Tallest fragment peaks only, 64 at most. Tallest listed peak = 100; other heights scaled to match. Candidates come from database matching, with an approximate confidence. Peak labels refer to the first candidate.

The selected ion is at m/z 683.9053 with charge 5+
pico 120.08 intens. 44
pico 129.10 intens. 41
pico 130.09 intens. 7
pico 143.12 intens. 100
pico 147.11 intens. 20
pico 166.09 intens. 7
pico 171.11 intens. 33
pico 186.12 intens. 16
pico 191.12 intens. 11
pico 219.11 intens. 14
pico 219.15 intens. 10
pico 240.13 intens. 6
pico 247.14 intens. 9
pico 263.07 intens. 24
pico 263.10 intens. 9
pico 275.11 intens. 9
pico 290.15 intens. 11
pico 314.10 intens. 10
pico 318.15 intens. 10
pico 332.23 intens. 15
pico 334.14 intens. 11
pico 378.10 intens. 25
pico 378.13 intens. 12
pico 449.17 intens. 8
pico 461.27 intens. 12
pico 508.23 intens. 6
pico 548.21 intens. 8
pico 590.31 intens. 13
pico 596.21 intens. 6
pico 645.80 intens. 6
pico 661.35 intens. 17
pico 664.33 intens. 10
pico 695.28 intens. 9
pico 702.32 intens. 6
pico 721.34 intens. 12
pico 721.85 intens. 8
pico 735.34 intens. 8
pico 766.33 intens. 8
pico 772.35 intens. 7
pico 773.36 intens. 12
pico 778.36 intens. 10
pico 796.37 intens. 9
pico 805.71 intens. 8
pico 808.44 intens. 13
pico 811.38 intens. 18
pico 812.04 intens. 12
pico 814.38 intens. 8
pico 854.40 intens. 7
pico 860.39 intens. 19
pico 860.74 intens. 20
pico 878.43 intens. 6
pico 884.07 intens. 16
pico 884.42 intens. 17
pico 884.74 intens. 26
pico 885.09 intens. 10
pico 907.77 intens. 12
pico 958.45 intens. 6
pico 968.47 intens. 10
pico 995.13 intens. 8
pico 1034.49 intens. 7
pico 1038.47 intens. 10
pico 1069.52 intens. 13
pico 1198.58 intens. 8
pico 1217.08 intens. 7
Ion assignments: 143.12 a2, 120.08 Imm-F, 129.10 y1-H2O, 171.11 b2, 378.10 internal M[Oxidation]DD, 263.07 internal M[Oxidation]D, 147.11 y1, 860.39 y21³⁺, 811.38 y20³⁺, 661.35 y6, 884.07 y22³⁺, 186.12 internal GK, 332.23 y3, 219.11 internal FA, 808.44 y7, 590.31 y5, 721.34 y12²⁺, 461.27 y4, 907.77 y23³⁺, 334.14 internal DFA, 290.15 a3, 191.12 internal FA-CO, 778.36 y19³⁺, 318.15 b3, 219.15 internal FV-CO, 247.14 internal FV, 695.28 b6, 263.10 internal DF, 735.34 y18³⁺, 814.38 y14²⁺, 449.17 internal KC[Carbamidomethyl]C[Carbamidomethyl], 548.21 b5, 995.13 y25³⁺, 130.09 y1-NH3, 878.43 y15²⁺, 702.32 b7-CH4SO
Candidate: AVM[Oxidation]DDFAAFVEKC[Carbamidomethyl]C[Carbamidomethyl]KADDKETC[Carbamidomethyl]FAEEGKK - confident
Theoretical neutral mass: 3414.4877 Da | Precursor error: +0.7 ppm | Matched intensity: 69% | Backbone bonds with an ion: 19 of 28 | Species: Homo sapiens

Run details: This one is from Homo sapiens. Recorded for this sample: clinical group: histologically normal; time: fetal; material: gut; extract: basic reversed-phase peptide fractionation; method: basic reversed-phase fractionation, LTQ Orbitrap Elite; fraction: 22. Digestion was done with trypsin. Fragmentation type: HCD.